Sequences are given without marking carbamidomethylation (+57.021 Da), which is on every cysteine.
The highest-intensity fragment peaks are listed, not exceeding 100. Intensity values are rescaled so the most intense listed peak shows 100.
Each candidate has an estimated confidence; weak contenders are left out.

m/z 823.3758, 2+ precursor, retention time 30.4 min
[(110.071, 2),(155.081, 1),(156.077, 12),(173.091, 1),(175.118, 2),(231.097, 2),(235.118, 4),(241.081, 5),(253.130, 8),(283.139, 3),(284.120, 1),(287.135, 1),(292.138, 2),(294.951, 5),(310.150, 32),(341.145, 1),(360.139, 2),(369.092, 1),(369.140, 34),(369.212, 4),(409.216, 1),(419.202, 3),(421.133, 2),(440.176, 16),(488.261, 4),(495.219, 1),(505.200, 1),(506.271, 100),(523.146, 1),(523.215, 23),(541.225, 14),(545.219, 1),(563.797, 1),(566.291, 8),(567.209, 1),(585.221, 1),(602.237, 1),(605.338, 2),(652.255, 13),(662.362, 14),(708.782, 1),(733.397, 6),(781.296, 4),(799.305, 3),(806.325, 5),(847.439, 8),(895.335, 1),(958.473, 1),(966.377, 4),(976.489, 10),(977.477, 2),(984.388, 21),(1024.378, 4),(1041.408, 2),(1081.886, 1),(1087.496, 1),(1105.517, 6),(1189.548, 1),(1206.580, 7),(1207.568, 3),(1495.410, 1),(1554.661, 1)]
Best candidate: (-17.03)-QEQATEENAGVPVGPH - 99%
Mods: cyclisation to pyroglutamate on the N-terminus
Molecular formula: C69H104N20O27
Calculated monoisotopic mass: 1644.7380 Da
Backbone bonds with an ion: 14 of 15
Protein's organism: Homo sapiens
Observed mass: 1644.737 Da
Peak identities:
y1 156.077
y2 253.130
y3 310.150
y4 409.216
y5 506.271
y6 605.338
y7 662.362
y8 733.397
y9 847.439
y10 976.489
y11 1105.517
y12 1206.580
b2 241.081
b3 369.140
b4 440.176
b5 541.225
b7 799.305
b9 984.388
b10 1041.408
y2-H2O 235.118
y3-H2O 292.138
y10-H2O 958.473
y12-NH3 1189.548
b5-H2O 523.215
b6-H2O 652.255
b7-H2O 781.296
b8-H2O 895.335
b9-H2O 966.377
b10-NH3 1024.378
a3 341.145
internal GP 155.081
internal AT 173.091
internal TE 231.097
internal TEE 360.139
immonium H 110.071

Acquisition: The sample comes from Homo sapiens. Tandem mass spectra were obtained by HCD.